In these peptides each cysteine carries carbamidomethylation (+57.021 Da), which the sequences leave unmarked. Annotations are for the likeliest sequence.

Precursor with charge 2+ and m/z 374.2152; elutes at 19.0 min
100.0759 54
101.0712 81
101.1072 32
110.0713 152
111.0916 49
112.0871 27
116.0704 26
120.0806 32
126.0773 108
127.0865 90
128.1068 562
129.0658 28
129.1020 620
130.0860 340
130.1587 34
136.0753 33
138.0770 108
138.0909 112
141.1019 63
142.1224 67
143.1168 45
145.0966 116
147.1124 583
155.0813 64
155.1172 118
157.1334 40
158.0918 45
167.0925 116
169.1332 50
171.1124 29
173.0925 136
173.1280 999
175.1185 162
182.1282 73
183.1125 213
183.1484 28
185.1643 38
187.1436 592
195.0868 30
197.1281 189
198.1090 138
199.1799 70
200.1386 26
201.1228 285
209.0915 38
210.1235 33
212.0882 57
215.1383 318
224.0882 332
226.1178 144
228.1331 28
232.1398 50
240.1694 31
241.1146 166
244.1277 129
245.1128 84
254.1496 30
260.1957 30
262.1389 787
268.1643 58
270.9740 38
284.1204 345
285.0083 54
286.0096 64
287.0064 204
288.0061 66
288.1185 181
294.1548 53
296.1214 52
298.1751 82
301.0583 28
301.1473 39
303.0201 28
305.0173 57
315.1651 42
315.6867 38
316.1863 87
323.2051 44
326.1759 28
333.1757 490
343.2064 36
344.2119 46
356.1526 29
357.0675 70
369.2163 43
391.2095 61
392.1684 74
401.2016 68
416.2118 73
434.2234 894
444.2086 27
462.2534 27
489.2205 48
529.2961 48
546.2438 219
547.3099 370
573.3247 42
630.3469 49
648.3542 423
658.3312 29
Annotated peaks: 147.1124 -> y1 +K; 262.1389 -> y2 +D; 333.1757 -> y3 +A; 434.2234 -> y4 +T; 547.3099 -> y5 +I; 648.3542 -> y6 +T; 201.1228 -> b2 +VT; 129.1020 -> y1-H2O; 130.0860 -> y1-NH3; 244.1277 -> y2-H2O; 245.1128 -> y2-NH3; 315.1651 -> y3-H2O; 416.2118 -> y4-H2O; 529.2961 -> y5-H2O; 630.3469 -> y6-H2O; 183.1125 -> b2-H2O; 173.1280 -> a2; 145.0966 -> int(TA-CO); 155.0813 -> int(TA-H2O); 173.0925 -> int(TA); 187.1436 -> int(TI-CO); 197.1281 -> int(TI-H2O); 215.1383 -> int(TI); 288.1185 -> int(TAD); 298.1751 -> int(TIT-H2O); 316.1863 -> int(TIT); 401.2016 -> int(ITAD); 101.1072 -> immonium K
ID: VTITADK (confidence 99%)
Modified residues: none
Molecular formula: C32H58N8O12
Calculated monoisotopic mass: 746.4174 Da
Precursor error: -2.1 ppm
Cleavages seen: 6 of 6
Residues whose order the peaks leave open: none

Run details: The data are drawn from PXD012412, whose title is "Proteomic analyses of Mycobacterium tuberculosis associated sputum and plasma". The study covers Mycobacterium tuberculosis and Homo sapiens. Sample details: extract: FASP tryptic digest. Protease for the digest: trypsin. Fragmentation was carried out by HCD, with Q Exactive as the instrument.